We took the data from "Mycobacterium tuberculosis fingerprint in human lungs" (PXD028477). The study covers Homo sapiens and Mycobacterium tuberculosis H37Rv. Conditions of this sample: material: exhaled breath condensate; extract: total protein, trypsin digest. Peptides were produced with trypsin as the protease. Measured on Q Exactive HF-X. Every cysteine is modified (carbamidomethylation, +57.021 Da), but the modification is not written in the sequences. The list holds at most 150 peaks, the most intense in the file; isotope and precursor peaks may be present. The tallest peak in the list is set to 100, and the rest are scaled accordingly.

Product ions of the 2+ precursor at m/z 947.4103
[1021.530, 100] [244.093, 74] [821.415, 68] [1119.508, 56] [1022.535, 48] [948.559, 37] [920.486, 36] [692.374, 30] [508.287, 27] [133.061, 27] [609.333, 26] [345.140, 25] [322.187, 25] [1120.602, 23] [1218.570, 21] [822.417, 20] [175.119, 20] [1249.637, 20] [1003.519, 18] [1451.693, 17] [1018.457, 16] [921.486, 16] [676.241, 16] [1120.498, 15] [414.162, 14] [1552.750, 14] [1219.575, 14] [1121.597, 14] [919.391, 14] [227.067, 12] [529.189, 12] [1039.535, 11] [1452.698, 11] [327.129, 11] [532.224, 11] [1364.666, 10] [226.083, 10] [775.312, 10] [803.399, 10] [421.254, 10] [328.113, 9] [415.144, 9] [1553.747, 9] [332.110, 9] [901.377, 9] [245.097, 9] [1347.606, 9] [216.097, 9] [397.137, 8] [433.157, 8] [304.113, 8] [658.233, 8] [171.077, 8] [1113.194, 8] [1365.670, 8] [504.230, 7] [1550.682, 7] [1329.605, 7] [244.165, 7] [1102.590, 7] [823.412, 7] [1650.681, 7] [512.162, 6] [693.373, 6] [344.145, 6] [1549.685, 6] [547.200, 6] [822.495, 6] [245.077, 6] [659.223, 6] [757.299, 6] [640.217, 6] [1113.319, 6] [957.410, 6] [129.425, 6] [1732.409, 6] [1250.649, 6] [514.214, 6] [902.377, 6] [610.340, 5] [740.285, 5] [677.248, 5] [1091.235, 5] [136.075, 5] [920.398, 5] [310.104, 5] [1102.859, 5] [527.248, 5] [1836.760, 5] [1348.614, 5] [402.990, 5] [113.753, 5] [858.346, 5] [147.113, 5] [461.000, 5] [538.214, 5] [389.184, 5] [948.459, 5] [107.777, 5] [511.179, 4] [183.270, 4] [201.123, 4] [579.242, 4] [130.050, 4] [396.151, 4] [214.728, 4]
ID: DQTSDEVTVET(ph)TSVFR (confidence 90%); else DQTSDEVTVETT(ph)SVFR (confidence 5%)
Monoisotopic mass: 1892.8041 Da | Bond coverage: 12 of 15 | Source protein: Glycogen accumulation regulator GarA (garA, P9WJA9) | Protein's organism: Mycobacterium tuberculosis
Ion assignments (best match):
* 175.119 = y1
* 201.123 = int(VT)
* 216.097 = a2
* 226.083 = b2-18
* 227.067 = b2-17
* 244.093 = b2
* 245.077 = int(DE)
* 245.097 = b2 isotope
* 304.113 = int(TSD)
* 322.187 = y2
* 327.129 = b3-18
* 328.113 = b3-17
* 332.110 = int(SDE)
* 344.145 = int(DEV)
* 345.140 = b3
* 414.162 = b4-18
* 415.144 = b4-17
* 421.254 = y3
* 433.157 = int(TSDE)
* 508.287 = y4
* 511.179 = int(TVET(ph))
* 529.189 = b5-18
* 547.200 = b5
* 609.333 = y5
* 610.340 = y5 isotope
* 658.233 = b6-18
* 659.223 = b6-17
* 676.241 = b6
* 677.248 = b6 isotope
* 692.374 = y6-98
* 693.373 = y6-98 isotope
* 757.299 = b7-18
* 775.312 = b7
* 821.415 = y7-98
* 822.417 = y7-98 isotope
* 858.346 = b8-18
* 901.377 = y7-18
* 902.377 = y7-18 isotope
* 919.391 = y7
* 920.398 = y7 isotope
* 920.486 = y8-98
* 921.486 = y8-98 isotope
* 957.410 = b9-18
* 1018.457 = y8
* 1021.530 = y9-98
* 1022.535 = y9-98 isotope
* 1119.508 = y9
* 1120.602 = y10-98
* 1121.597 = y10-98 isotope
* 1218.570 = y10
* 1219.575 = y10 isotope
* 1249.637 = y11-98
* 1250.649 = y11-98 isotope
* 1329.605 = y11-18
* 1347.606 = y11
* 1348.614 = y11 isotope
* 1364.666 = y12-98
* 1365.670 = y12-98 isotope
* 1451.693 = y13-98
* 1452.698 = y13-98 isotope
* 1549.685 = y13
* 1550.682 = y13 isotope
* 1552.750 = y14-98
* 1553.747 = y14-98 isotope